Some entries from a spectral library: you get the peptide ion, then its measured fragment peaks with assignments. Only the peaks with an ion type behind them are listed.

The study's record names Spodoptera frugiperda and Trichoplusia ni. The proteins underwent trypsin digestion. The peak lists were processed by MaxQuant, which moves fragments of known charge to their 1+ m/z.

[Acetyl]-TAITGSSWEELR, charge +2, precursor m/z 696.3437
- 1064.506, 100% y9+
- 963.458, 65% y8+
- 945.436, 5% y8-H2O+
- 906.441, 7% y7+
- 819.407, 9% y6+
- 328.189, 8% b3+
- 300.190, 5% a3+
- 215.102, 4% b2+
- 197.093, 17% b2-H2O+
- 175.119, 17% y1+
Estimated probability: 99%